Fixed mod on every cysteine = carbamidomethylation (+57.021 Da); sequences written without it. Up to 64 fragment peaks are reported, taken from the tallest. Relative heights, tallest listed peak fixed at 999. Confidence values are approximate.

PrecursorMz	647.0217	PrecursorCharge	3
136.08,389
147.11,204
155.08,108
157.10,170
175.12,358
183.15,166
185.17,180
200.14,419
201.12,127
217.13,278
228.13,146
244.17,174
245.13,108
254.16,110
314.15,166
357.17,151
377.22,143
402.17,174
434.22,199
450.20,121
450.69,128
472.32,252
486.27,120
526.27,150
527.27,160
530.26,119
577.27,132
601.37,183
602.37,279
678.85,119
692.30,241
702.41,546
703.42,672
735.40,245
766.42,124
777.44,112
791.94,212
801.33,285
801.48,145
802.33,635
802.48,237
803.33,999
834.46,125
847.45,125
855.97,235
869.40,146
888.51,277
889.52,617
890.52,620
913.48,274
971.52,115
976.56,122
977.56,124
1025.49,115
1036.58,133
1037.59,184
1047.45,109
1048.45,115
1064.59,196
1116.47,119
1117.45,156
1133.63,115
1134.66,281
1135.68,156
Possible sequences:
- IDQLIRPINALDELCR - 99%
Chemical formula: C83H143N25O26S; Error: +3.9 ppm; Intensity explained: 17%; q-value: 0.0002; Species: Homo sapiens; Order not fixed by the main ion series: R6-A10, E13-C15
Explained peaks: y1 at 175.12; y4 at 577.27; y5 at 692.30; y11++ at 678.85; y12++ at 735.40; y13++ at 791.94; y14++ at 855.97; y15++ at 913.48; b3 at 357.17; b10 at 1134.66; y14-NH3++ at 847.45; a2 at 201.12

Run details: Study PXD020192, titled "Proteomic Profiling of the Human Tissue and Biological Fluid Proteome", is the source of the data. The sample was obtained from Homo sapiens. Conditions of this sample: material: frontal cortex; clinical group: normal. Peptides were generated by digestion with trypsin. Fragmentation by HCD; spectra measured on Q Exactive HF.